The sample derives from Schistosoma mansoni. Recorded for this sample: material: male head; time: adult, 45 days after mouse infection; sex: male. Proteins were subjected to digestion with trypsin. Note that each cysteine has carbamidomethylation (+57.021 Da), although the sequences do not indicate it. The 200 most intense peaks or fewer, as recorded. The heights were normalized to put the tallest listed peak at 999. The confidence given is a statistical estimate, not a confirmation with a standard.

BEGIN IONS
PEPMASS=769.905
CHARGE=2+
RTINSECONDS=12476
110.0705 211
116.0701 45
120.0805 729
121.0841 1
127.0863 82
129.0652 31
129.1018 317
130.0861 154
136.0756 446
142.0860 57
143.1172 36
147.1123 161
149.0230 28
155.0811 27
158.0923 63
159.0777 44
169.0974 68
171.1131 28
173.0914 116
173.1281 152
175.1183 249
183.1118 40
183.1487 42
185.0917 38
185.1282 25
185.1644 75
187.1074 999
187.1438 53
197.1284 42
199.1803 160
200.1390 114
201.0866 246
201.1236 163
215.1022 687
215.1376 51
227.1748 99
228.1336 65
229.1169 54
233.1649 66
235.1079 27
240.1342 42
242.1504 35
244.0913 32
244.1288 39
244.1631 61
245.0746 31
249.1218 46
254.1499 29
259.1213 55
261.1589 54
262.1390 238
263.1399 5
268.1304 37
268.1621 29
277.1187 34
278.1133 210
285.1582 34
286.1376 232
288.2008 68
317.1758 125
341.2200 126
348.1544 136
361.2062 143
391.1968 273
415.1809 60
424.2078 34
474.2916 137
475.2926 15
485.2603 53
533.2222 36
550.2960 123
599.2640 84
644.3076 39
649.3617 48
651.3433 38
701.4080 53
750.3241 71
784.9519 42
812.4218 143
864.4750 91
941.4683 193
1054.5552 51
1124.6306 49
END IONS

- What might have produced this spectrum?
  1. DVAEFLYNILVDK 99%

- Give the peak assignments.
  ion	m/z
F immonium	120.0805
F immonium+i	121.0841
y1-H2O	129.1018
y1-NH3	130.0861
Y immonium	136.0756
VA-CO internal	143.1172
y1	147.1123
VA internal	171.1131
AE-CO internal	173.0914
a2	187.1074
IL-CO internal	199.1803
NI-CO internal	200.1390
AE internal	201.0866
b2	215.1022
IL internal	227.1748
NI internal	228.1336
FL-CO internal	233.1649
y2-H2O	244.1288
EF-CO internal	249.1218
FL internal	261.1589
y2	262.1390
y2+i	263.1399
b3-H2O	268.1304
EF internal	277.1187
YN internal	278.1133
b3	286.1376
NIL internal	341.2200
AEF internal	348.1544
y3	361.2062
LYN internal	391.1968
b4	415.1809
y4	474.2916
y4+i	475.2926
y7	864.4750
y9	1124.6306

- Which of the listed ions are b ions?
  b2, b3 and b4.

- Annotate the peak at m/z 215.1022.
  m/z: 215.1022 | Ion: b2 | Description: the first 2 residues (DV), charge 1+

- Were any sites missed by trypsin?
  None.

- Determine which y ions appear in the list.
  y1, y2, y3, y4, y7 and y9.